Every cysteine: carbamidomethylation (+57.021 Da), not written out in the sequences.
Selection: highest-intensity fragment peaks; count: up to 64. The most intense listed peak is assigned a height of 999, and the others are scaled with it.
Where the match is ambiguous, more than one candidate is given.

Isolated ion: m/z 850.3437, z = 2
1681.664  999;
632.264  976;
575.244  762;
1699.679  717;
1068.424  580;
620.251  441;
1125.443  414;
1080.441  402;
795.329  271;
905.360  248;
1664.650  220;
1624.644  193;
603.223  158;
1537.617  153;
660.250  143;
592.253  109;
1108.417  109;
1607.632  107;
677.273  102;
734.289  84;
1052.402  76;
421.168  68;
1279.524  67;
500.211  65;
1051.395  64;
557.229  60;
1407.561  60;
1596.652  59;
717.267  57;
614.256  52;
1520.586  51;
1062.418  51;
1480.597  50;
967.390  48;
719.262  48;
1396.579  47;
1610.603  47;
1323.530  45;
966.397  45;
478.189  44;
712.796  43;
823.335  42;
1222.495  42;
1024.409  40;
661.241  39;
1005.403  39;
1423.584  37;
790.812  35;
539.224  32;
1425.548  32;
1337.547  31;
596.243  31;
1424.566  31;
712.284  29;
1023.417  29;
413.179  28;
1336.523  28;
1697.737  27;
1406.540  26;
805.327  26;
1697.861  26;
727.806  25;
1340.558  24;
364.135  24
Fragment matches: 421.17 -> y6, 478.19 -> y7, 575.24 -> y8, 632.26 -> y9, 795.33 -> y10, 966.40 -> y12, 1023.42 -> y13, 1080.44 -> y14, 1340.56 -> y16, 620.25 -> b6, 677.27 -> b7, 734.29 -> b8, 905.36 -> b10, 1068.42 -> b11, 1125.44 -> b12, 1222.50 -> b13, 1279.52 -> b14, 1336.52 -> b15, 1423.58 -> b16, 1480.60 -> b17, 1537.62 -> b18, 1624.64 -> b19, 557.23 -> y8-H2O, 614.26 -> y9-H2O, 1005.40 -> y13-H2O, 1062.42 -> y14-H2O, 1323.53 -> y16-NH3, 603.22 -> b6-NH3, 660.25 -> b7-NH3, 717.27 -> b8-NH3, 1051.40 -> b11-NH3, 1108.42 -> b12-NH3, 1406.54 -> b16-NH3, 1520.59 -> b18-NH3, 1607.63 -> b19-NH3, 592.25 -> a6, 1596.65 -> a19, 1699.68 -> parent, 413.18 -> internal-PGGSGG, 1052.40 -> b11-NH3 13C
Likeliest peptide: NMGGPYGGGNYGPGGSGGSG [99%]
Calculated mass: 1698.6692 Da | Precursor error: +2.1 ppm | Share of listed intensity explained: 77% | Protein: Heterogeneous nuclear ribonucleoproteins A2/B1 (Hnrnpa2b1, O88569) | Organism: Mus musculus | Peptide ends: one end was not made by the enzyme | Residues whose order the peaks leave open: N1-G4, P5-Y6, G9-N10

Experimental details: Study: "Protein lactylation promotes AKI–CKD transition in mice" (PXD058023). Taxonomy: Mus musculus. Conditions of this sample: material: kidney. Protease: trypsin. Tandem mass spectra were obtained on timsTOF Pro. Note that fragments of known charge are reported as if singly charged.